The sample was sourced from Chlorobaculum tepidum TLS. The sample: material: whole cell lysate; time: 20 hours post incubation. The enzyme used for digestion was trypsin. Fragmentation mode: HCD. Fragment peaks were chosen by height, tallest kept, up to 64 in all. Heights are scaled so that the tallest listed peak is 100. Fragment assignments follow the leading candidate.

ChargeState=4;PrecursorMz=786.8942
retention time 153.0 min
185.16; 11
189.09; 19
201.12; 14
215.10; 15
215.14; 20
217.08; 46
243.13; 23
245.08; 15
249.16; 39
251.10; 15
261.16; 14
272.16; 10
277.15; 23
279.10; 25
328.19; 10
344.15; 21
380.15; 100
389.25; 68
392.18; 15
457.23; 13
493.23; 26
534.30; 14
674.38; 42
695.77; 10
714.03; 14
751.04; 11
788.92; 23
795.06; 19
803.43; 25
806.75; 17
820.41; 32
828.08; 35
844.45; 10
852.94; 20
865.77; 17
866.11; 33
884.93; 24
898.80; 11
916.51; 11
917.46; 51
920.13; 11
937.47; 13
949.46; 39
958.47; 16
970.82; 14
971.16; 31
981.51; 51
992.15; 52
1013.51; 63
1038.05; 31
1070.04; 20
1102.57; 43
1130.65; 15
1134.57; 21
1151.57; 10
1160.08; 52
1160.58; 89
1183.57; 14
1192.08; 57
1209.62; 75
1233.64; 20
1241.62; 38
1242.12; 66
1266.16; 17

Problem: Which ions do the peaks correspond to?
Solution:
m/z 389.25: y3
m/z 674.38: y6
m/z 803.43: y7
m/z 916.51: y8
m/z 820.41: y14^2
m/z 884.93: y15^2
m/z 949.46: y16^2
m/z 1013.51: y17^2
m/z 1070.04: y18^2
m/z 1134.57: y19^2
m/z 1192.08: y20^2
m/z 795.06: y20^3
m/z 1241.62: y21^2
m/z 828.08: y21^3
m/z 865.77: y22^3
m/z 920.13: y23^3
m/z 958.47: y24^3
m/z 992.15: y25^3
m/z 272.16: b3
m/z 1183.57: y10-NH3
m/z 852.94: y15-CH4SO^2
m/z 917.46: y16-CH4SO^2
m/z 981.51: y17-CH4SO^2
m/z 1038.05: y18-CH4SO^2
m/z 1102.57: y19-CH4SO^2
m/z 1160.08: y20-CH4SO^2
m/z 1209.62: y21-CH4SO^2
m/z 328.19: internal IVD
m/z 344.15: internal VDE
m/z 380.15: internal TDY
m/z 392.18: internal DYI
m/z 457.23: internal IVDE
m/z 493.23: internal TDYI
m/z 866.11: y22^3 M+1
m/z 1160.58: y20-CH4SO^2 M+1
m/z 1242.12: y21^2 M+1

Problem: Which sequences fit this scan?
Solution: AVTDYIVDEIKEEGERPM(ox)HIEGLDTLR
Conf.: 99%
Other possibilities: n/a